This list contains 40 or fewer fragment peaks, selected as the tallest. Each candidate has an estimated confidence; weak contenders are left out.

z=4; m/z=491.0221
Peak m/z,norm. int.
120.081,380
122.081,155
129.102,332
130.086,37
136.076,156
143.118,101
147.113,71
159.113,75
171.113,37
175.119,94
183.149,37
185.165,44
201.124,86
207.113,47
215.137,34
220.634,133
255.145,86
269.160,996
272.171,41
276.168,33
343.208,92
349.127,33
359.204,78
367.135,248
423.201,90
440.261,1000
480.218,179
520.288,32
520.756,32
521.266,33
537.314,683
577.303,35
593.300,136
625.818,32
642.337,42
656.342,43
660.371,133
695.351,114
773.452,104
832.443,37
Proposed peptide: DNHLLGKFDLTGIPPAPR [very strong, 99%]
Molecular formula: C89H141N25O25; Theoretical neutral mass: 1960.0530 Da; Intensity explained: 72%; Bonds covered: 11 of 17; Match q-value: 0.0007; Source protein: 78 kDa glucose-regulated protein (HSPA5, A0A2B4RB99); Position in protein: 482-499; Protein's organism: Stylophora pistillata; Measured neutral mass: 1960.059 Da
Fragment ions:
440.261 → y4+
269.160 → y5++
537.314 → y5+
120.081 → immonium F
367.135 → b3+
480.218 → b4+
593.300 → b5+
220.634 → y4++
143.118 → internal LG-CO
175.119 → y1+
343.208 → y3+
255.145 → y2-NH3+
656.342 → b12++
272.171 → y2+
171.113 → internal LG
577.303 → b10++
215.137 → internal LT
276.168 → internal KF
349.127 → b3-H2O+
520.288 → y5-NH3+
520.756 → b9++

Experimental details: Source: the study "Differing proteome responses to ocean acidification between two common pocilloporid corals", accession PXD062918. Species of origin: Stylophora pistillata. Recorded for this sample: material: whole body tissue; treatment: seawater pCO2 ~940 ppm; time: 62 days; medium: seawater at 28 C; method: Q Exactive HF, label-free. For digestion, trypsin was used. MS2 fragmentation method: HCD.